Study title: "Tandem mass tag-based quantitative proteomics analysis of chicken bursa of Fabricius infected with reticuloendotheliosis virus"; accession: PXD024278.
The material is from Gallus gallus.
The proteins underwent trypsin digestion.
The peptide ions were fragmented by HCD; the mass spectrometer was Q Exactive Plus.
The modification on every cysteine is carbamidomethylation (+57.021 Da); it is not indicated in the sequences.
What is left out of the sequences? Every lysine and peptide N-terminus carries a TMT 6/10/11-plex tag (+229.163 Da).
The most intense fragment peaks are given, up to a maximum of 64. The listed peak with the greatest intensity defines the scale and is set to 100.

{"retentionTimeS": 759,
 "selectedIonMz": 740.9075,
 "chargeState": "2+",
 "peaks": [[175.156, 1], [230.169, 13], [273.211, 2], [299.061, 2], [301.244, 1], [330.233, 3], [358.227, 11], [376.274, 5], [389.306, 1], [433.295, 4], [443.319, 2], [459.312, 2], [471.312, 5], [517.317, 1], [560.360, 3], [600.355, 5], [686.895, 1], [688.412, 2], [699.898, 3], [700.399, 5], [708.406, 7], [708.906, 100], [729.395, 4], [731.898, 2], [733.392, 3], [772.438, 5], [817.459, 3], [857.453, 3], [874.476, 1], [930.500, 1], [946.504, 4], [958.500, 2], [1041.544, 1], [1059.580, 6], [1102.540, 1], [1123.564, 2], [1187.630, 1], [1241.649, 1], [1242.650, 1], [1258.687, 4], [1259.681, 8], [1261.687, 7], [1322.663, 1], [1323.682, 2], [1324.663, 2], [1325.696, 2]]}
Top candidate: QIEEQTM[Oxidation]K
Confidence: high, 99%
Chemical formula: C57[13C]8H111N13[15N]2O21S | Monoisotopic mass: 1479.8009 Da | Protein: Radixin (RDX, Q9PU45) | Protein's organism: Gallus gallus | Measured neutral mass: 1479.800 Da | Residues the ladder does not order: none
Fragment annotation:
y1	376.274
b1	358.227
b2	471.312
b3	600.355
b4	729.395
b5	857.453
b6	958.500
y2-CH4SO	459.312
y3-CH4SO	560.360
y4-CH4SO	688.412
y5-CH4SO	817.459
y6-CH4SO	946.504
y7-CH4SO	1059.580
b7-CH4SO	1041.544
a1	330.233
a2	443.319
a6	930.500
precursor-CH4SO++	708.906
precursor-H2O++	731.898
intact tag	230.169